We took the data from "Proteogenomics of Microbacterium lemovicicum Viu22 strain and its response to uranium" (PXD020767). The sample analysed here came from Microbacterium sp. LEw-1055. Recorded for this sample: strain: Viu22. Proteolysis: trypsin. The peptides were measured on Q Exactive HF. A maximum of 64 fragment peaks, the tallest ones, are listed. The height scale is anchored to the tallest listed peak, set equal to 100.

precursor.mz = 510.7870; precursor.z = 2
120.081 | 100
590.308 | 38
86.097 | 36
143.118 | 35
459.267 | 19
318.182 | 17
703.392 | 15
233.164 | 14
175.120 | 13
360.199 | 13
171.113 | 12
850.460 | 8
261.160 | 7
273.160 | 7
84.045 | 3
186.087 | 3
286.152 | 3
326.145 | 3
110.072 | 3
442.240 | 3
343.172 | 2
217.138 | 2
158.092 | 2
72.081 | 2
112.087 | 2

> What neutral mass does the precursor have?
Multiplying (m/z − 1.00728) by 2 gives a neutral mass of 1019.559 Da.

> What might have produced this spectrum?
GLFLMVGQR
Conf.: 99%
Other candidates: n/a

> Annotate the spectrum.
V immonium: 72.081
Q-NH3 immonium: 84.045
L/I immonium: 86.097
R-NH3 immonium: 112.087
F immonium: 120.081
a2: 143.118
y1-NH3: 158.092
b2: 171.113
y1: 175.120
internal-GQ: 186.087
internal-LF-CO: 233.164
internal-LF: 261.160
y2-NH3: 286.152
b3: 318.182
y3-NH3: 343.172
y3: 360.199
y4-NH3: 442.240
y4: 459.267
y5: 590.308
y6: 703.392
y7: 850.460

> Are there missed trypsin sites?
No missed sites.